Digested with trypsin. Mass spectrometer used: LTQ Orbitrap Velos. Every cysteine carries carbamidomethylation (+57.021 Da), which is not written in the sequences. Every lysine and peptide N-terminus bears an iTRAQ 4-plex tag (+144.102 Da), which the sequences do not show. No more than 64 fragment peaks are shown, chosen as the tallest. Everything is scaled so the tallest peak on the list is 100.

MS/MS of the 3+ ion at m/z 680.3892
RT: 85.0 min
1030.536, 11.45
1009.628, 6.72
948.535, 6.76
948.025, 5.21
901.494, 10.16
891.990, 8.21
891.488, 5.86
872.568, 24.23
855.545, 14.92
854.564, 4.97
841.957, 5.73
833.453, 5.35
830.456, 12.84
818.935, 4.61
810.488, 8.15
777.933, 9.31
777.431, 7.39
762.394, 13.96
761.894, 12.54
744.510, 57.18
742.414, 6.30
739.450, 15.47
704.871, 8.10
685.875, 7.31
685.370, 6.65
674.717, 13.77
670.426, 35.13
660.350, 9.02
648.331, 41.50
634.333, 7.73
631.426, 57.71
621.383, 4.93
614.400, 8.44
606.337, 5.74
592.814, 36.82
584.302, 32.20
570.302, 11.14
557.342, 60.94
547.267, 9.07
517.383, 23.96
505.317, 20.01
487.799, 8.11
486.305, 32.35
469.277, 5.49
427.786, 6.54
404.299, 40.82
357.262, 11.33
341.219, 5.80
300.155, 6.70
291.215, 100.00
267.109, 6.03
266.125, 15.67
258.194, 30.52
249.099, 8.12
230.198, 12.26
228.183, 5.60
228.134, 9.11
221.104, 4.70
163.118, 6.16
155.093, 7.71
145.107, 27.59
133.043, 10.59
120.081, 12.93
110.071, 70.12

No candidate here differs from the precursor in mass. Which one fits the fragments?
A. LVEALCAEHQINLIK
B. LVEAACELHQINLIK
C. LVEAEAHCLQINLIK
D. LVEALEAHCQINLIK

Answer: A
The number of matched b and y ions is 24 for A, 20 for B, 17 for C and 19 for D.

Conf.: secure
Ions assigned:
mz,ion
291.215,y1
404.299,y2
517.383,y3
631.426,y4
744.510,y5
872.568,y6
1009.628,y7
505.317,y7(2+)
685.370,y10(2+)
777.431,y12(2+)
841.957,y13(2+)
891.488,y14(2+)
258.194,b1
357.262,b2
486.305,b3
557.342,b4
670.426,b5
830.456,b6
901.494,b7
1030.536,b8
584.302,b9(2+)
648.331,b10(2+)
704.871,b11(2+)
761.894,b12(2+)
614.400,y4-NH3
855.545,y6-NH3
230.198,a1
674.717,parent-NH3(3+)
228.134,int IN
249.099,int EH-H2O
266.125,int HQ
267.109,int EH
300.155,int VEA
341.219,int INL
469.277,int QINL
110.071,immonium H
133.043,immonium C(cam)
685.875,y10(2+) M+1
762.394,b12(2+) M+1
777.933,y12(2+) M+1
891.990,y14(2+) M+1